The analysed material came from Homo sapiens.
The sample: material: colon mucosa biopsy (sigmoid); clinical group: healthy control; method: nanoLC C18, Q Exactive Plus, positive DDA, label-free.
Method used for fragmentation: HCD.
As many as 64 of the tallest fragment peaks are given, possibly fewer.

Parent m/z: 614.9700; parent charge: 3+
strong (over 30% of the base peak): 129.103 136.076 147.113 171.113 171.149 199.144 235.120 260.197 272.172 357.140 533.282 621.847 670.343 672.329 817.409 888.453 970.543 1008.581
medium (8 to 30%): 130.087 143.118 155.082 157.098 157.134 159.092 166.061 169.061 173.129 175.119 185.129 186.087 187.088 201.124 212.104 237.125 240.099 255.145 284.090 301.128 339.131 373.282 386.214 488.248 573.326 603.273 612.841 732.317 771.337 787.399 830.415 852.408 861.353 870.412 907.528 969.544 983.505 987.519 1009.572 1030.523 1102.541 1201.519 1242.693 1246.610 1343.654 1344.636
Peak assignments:
ion	m/z
y1	175.119
y2	272.172
y3	386.214
y4	533.282
y5	670.343
y6	817.409
y7	888.453
y8	987.519
y9	1102.541
y11	1246.610
y12	1343.654
y12²⁺	672.329
b2	199.144
y2-NH3	255.145
a2	171.149
int(DPGS)	357.140
Ranked matches: {"VVGQDPGSDVAFHFNPR picked at isotope +1": "90%"}
Molecular formula: C82H120N24O25; Cleavages seen: 12 of 16; Protein's organism: Homo sapiens; Neutral mass: 1841.888 Da (M+1 peak); Residues whose order the peaks leave open: G3-D5, G7-S8